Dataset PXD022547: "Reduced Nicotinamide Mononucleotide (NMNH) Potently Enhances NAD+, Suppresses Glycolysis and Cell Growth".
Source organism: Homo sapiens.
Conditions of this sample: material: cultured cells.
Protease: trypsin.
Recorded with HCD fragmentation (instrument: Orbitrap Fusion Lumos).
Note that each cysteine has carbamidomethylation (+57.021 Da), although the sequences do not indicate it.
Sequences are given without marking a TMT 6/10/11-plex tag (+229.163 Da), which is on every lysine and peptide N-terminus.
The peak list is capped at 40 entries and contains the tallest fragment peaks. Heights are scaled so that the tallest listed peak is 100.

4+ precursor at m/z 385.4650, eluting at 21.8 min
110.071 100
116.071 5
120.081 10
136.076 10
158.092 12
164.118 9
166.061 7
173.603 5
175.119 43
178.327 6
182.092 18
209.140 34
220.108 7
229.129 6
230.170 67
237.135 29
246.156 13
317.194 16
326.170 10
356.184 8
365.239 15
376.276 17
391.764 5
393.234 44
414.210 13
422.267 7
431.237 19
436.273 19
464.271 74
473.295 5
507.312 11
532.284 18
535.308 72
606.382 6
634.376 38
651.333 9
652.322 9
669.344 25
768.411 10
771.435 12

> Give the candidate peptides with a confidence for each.
YAAVHVHTNAAR
Estimated confidence: 0.99

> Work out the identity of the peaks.
110.071 -> imm H, 136.076 -> imm Y, 158.092 -> y1-NH3, 175.119 -> y1, 209.140 -> int(VH-CO), 229.129 -> y2-NH3, 230.170 -> whole tag, 237.135 -> int(VH), 246.156 -> y2, 317.194 -> y3, 326.170 -> y6-H2O^2+, 365.239 -> a1, 393.234 -> b1, 414.210 -> y4-NH3, 431.237 -> y4, 436.273 -> a2, 464.271 -> b2, 507.312 -> a3, 532.284 -> y5, 535.308 -> b3, 606.382 -> a4, 634.376 -> b4, 651.333 -> y6-H2O, 652.322 -> y6-NH3, 669.344 -> y6, 768.411 -> y7, 771.435 -> b5

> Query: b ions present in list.
b1, b2, b3, b4 and b5.

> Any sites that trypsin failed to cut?
None were missed.

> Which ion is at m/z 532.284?
m/z 532.284, ion y5, the last 5 residues (TNAAR), charge 1+.

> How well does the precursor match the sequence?
That is an error of -0.5 ppm, since the calculated m/z is 385.4652.